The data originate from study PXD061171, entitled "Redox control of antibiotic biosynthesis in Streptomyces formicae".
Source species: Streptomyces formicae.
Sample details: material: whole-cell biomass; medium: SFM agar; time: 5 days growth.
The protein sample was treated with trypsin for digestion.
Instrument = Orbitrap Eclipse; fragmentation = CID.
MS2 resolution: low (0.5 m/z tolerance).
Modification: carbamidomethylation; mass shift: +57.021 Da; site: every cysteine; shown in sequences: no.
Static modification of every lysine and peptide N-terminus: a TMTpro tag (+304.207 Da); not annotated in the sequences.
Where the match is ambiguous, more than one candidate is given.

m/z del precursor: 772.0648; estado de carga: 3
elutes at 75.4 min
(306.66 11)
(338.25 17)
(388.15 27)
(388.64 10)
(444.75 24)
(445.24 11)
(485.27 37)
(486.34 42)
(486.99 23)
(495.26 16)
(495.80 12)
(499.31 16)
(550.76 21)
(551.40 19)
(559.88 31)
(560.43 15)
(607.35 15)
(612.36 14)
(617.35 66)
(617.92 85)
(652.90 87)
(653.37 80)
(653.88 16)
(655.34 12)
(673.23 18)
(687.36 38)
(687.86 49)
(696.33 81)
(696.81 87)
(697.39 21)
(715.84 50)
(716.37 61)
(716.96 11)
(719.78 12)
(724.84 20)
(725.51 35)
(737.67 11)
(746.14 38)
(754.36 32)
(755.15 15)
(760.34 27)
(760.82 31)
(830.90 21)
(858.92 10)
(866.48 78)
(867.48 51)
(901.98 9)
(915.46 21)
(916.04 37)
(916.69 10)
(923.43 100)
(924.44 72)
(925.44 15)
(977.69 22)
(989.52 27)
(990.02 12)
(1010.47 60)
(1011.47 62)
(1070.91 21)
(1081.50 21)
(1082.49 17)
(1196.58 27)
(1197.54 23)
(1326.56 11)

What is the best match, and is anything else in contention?
GHLYLTEDASGPNGLFYR
Conf.: secure, 99%
Not ruled out: none

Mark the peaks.
- 923.43: y8
- 652.90: b9 2+
- 696.81: b10 2+
- 866.48: y7
- 924.44: y8 isotope
- 617.35: b8 2+
- 1010.47: y9
- 867.48: y7 isotope
- 715.84: b11-H2O 2+
- 687.36: b10-H2O 2+
- 485.27: y3
- 559.88: b7 2+
- 1196.58: y11
- 388.15: b4 2+
- 444.75: b5 2+
- 1197.54: y11 isotope
- 830.90: b13 2+
- 1070.91: b17 2+
- 915.46: b15 2+
- 1081.50: y10
- 724.84: b11 2+
- 1082.49: y10 isotope
- 338.25: y2
- 499.31: b2
- 495.26: b6 2+
- 612.36: b3
- 655.34: y5
- 306.66: b3 2+
- 858.92: b14 2+

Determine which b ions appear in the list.
b2, b3, b4, b5, b6, b7, b8, b9, b10, b11, b13, b14, b15 and b17.

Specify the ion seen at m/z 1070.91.
m/z 1070.91 is labelled b17 2+, which refers to the first 17 residues (GHLYLTEDASGPNGLFY), charge 2+.